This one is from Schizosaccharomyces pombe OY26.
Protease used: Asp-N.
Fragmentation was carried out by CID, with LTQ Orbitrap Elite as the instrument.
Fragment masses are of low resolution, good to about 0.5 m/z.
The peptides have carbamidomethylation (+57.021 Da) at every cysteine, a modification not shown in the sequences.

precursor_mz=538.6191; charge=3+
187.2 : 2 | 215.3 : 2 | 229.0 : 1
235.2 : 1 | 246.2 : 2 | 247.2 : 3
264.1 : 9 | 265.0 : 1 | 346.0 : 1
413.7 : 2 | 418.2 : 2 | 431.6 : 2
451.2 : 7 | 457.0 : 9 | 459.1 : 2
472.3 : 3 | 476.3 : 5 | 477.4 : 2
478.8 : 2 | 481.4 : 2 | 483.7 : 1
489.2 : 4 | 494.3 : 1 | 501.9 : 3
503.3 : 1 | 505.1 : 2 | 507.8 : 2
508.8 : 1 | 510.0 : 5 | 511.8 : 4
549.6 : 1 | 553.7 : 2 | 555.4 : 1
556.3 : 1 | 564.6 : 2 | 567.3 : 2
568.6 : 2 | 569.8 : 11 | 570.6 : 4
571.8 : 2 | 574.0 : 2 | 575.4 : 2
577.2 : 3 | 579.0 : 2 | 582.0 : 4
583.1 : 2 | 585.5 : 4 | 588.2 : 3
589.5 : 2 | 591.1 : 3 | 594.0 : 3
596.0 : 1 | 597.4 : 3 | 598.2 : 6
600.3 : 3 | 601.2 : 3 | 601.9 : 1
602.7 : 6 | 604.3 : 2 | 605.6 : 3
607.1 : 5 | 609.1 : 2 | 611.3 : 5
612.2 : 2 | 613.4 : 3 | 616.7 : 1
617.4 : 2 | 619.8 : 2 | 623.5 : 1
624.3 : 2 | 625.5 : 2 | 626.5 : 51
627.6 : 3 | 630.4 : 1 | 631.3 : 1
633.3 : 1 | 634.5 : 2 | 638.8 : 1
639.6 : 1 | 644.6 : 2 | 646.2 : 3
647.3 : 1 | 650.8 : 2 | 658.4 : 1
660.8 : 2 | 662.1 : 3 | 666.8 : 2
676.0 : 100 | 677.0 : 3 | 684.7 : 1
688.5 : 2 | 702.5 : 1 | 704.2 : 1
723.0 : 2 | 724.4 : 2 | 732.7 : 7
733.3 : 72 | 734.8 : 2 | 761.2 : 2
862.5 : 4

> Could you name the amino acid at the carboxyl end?
Methionine, M.

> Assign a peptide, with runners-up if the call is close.
DRIGNRTVPELVNM
Estimated confidence: secure, 99%

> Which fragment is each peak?
y2 +NM = 264.1 | y4 +LV = 476.3 | b8^2+ = 457.0 | b10^2+ +PE = 569.8 | b11^2+ +L = 626.5 | b12^2+ +V = 676.0 | b13^2+ +N = 733.3 | y4 isotope = 477.4

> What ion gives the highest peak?
m/z 676.0: b12^2+, the first 12 residues (DRIGNRTVPELV), charge 2+.

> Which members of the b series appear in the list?
b8, b10, b11, b12 and b13.

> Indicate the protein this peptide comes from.
Alanine--tRNA ligase (ala1, O13914), residues 198 to 211.